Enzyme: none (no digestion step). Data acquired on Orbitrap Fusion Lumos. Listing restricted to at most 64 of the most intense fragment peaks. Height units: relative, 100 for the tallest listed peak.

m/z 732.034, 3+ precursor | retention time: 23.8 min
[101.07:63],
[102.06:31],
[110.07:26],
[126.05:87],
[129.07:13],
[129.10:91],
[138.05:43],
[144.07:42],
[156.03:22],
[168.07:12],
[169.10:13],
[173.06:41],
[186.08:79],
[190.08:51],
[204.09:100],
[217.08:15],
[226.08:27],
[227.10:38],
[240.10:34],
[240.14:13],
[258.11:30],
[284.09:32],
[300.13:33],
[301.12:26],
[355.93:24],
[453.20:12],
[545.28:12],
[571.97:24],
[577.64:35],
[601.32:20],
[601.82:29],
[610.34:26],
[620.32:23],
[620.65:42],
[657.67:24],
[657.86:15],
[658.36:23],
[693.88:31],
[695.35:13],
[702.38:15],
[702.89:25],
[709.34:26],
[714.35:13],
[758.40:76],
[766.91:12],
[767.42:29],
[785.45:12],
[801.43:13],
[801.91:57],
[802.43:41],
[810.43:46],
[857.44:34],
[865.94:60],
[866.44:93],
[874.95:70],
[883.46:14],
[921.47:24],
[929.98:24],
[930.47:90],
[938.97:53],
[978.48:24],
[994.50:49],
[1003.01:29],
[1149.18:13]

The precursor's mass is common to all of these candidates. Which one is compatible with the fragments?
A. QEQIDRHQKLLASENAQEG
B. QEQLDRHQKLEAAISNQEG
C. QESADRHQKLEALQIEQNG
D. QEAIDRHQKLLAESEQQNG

D - QEAIDRHQKLLAESEQQNG. Series b and y, matched ions: 1 for A, 1 for B, 4 for C and 10 for D.

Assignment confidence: 99%
What each peak is:
101.07: a1+
102.06: immonium E
110.07: immonium H
173.06: y2-NH3+
190.08: y2+
217.08: internal ES
240.10: b2-H2O+
258.11: b2+
300.13: y3-H2O+
301.12: y3-NH3+
545.28: b9-NH3++
601.32: b10-H2O++
601.82: b10-NH3++
610.34: b10++
657.86: b11-H2O++
658.36: b11-NH3++
693.88: b12-NH3++
695.35: b6-H2O+
702.38: b12++
702.89: b12++ M+1
758.40: b13-NH3++
766.91: b13++
801.43: b14-H2O++
801.91: b14-NH3++
810.43: b14++
865.94: b15-H2O++
866.44: b15-NH3++
874.95: b15++
929.98: b16-H2O++
930.47: b16-NH3++
938.97: b16++
978.48: b8+
994.50: b17-NH3++
1003.01: b17++